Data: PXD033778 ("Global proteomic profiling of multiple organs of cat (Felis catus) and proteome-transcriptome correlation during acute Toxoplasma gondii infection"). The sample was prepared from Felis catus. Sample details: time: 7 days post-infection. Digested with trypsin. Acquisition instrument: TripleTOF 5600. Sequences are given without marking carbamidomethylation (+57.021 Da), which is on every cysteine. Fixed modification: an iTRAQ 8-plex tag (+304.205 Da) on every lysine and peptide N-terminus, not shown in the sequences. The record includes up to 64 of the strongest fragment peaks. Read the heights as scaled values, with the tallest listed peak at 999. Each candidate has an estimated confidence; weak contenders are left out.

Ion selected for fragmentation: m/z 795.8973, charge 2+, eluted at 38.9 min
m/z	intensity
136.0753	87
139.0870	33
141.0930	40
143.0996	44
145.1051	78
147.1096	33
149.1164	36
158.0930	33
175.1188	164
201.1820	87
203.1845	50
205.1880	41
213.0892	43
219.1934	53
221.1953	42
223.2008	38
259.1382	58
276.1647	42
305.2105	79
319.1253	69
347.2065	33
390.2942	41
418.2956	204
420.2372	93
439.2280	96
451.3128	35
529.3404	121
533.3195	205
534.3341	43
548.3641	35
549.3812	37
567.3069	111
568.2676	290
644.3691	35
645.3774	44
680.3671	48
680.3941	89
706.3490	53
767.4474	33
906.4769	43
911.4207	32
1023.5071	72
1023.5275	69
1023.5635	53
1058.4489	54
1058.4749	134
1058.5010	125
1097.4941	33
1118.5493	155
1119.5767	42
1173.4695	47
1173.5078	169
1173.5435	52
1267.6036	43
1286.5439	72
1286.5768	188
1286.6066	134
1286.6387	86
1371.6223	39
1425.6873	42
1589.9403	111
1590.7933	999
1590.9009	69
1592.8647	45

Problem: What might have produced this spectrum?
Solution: IDFDLDEYTR, very strong

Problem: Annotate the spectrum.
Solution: 175.1188 [y1] | 276.1647 [y2] | 439.2280 [y3] | 568.2676 [y4] | 911.4207 [y7] | 1058.4749 [y8] | 1173.5078 [y9] | 418.2956 [b1] | 533.3195 [b2] | 680.3941 [b3] | 1023.5275 [b6] | 158.0930 [y1-NH3] | 259.1382 [y2-NH3] | 390.2942 [a1] | 1590.7933 [precursor] | 136.0753 [immonium Y] | 305.2105 [tag ion]